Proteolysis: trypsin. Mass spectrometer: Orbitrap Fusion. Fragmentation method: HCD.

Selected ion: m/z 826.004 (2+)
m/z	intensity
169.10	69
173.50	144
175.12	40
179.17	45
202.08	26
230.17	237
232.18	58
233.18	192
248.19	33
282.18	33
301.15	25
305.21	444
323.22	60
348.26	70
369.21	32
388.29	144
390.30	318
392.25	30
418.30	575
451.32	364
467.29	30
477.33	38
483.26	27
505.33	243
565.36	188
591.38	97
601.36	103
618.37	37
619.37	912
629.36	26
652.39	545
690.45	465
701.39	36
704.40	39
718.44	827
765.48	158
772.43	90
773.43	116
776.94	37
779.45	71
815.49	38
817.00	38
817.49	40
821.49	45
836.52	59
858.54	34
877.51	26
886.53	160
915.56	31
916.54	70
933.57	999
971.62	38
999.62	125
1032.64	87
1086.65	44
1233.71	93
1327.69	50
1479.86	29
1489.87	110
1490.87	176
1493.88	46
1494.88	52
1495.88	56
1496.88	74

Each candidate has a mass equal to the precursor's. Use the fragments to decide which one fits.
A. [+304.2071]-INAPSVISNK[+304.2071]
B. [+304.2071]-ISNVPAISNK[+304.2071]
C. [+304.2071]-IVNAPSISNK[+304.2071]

Answer: B
Matched b and y ion counts: 9 for A, 17 for B and 9 for C.

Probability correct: 0.99
Interpreted peaks:
- 933.57: y6
- 619.37: b3
- 718.44: b4
- 418.30: b1
- 652.39: y3
- 690.45: a4
- 305.21: tag ion
- 451.32: y1
- 390.30: a1
- 505.33: b2
- 565.36: y2
- 886.53: b6
- 765.48: y4
- 999.62: b7
- 601.36: b3-H2O
- 591.38: a3
- 1233.71: y9
- 1032.64: y7
- 916.54: y6-NH3
- 169.10: internal-PA
- 836.52: y5
- 1086.65: b8
- 817.49: prec-NH3^2+
- 971.62: a7
- 477.33: a2
- 815.49: b5
- 817.00: prec-H2O^2+
- 858.54: a6
- 282.18: internal-PAI
- 369.21: internal-PAIS
- 915.56: y6-H2O
- 467.29: y6^2+
- 483.26: internal-PAISN
- 202.08: internal-SN
- 301.15: internal-SNV